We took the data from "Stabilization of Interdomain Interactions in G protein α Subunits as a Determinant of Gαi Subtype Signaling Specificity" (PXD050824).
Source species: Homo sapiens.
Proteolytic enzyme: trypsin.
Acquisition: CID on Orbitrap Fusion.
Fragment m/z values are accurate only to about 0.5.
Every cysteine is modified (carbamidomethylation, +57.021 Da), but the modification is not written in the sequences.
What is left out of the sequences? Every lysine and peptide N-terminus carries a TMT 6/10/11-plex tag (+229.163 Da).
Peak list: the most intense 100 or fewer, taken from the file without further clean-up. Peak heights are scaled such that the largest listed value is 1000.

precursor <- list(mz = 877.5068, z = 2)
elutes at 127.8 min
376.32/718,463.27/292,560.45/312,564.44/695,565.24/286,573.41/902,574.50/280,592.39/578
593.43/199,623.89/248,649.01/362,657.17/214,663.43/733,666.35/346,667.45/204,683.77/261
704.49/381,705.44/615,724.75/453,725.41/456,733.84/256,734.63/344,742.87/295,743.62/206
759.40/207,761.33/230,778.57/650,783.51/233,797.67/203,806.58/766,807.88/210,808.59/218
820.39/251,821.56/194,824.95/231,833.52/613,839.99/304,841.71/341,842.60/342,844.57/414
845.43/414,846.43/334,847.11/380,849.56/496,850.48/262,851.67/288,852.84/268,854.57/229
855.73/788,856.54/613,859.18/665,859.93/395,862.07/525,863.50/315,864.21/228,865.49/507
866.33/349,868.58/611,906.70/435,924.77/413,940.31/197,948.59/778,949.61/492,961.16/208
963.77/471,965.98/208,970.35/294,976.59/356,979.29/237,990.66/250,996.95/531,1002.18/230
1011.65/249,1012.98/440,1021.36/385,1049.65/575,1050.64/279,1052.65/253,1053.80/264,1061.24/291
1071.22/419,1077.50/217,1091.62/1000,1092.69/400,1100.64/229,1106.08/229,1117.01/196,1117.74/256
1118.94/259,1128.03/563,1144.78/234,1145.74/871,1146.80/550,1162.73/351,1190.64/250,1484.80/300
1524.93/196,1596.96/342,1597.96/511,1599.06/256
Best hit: AGSFITGIDVTSK
Probability: 99%
Mods: only the fixed ones; Theoretical neutral mass: 1753.0027 Da; Matched intensity: 29%; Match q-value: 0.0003; From protein: Nuclear cap-binding protein subunit 3 (NCBP3, Q53F19); Residues: 71-83; Organism: Homo sapiens; Measured neutral mass: 1752.999 Da
Marked peaks:
b9	1091.62
y7	948.59
b6	806.58
y4	663.43
y1	376.32
y3	564.44
y5	778.57
b5	705.44
precursor-H2O²⁺	868.58
b4	592.39
y8	1049.65
y7+i	949.61
b9+i	1092.69
b8	976.59
y9	1162.73
b7	863.50
y2	463.27
y3+i	565.24
y8+i	1050.64
b10	1190.64
b4+i	593.43